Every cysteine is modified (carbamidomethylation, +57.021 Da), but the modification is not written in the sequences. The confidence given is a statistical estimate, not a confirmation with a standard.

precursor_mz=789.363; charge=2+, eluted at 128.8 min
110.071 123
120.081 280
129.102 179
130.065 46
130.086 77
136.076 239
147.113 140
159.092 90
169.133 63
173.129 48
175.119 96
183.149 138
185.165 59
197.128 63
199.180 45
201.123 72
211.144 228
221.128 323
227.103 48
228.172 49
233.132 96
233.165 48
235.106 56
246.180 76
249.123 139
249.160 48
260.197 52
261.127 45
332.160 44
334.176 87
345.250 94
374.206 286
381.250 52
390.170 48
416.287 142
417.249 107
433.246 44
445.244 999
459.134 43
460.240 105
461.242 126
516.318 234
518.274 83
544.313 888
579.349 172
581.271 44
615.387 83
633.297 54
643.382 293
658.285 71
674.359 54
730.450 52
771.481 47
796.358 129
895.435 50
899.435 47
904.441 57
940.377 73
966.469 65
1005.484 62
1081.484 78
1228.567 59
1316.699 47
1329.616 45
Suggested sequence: TFTFDAVYDWNAK (prob. 90%)
Chemical formula: C75H100N16O22
Theoretical neutral mass: 1576.7198 Da
Share of listed intensity explained: 29%
Bond coverage: 9 of 12
Protein match: Kinesin-like protein KIF3B (Kif3b, Q61771)
Protein's organism: Mus musculus
Precursor neutral mass: 1576.711 Da
Interpreted peaks: y1 147.11, y4 518.27, y5 633.30, y6 796.36, y7 895.44, y8 966.47, y9 1081.48, y10 1228.57, y11 1329.62, b2 249.12, y1-H2O 129.10, y1-NH3 130.09, y2-NH3 201.12, y6-NH3 2+ 390.17, b3-H2O 332.16, a2 221.13, AVY internal 334.18, imm(F) 120.08, imm(Y) 136.08, imm(W) 159.09

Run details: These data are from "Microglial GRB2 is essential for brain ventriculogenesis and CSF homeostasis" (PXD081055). This sample is of Mus musculus origin. Whole brain lysed in RIPA, reduced, alkylated, chloroform/methanol precipitated, LysC/trypsin digested, C18 desalted; nanoLC (nanoACQUITY C18, 180 min gradient) on Q Exactive Plus, data-dependent top-20 HCD, label-free quantification. Recorded for this sample: material: whole brain; genotype: microglia-specific Grb2 knockout (Cx3cr1-Cre Grb2 fl/fl); health: hydrocephalus. The protease used was trypsin. Peptides were fragmented with HCD and the spectra were recorded on Q Exactive Plus.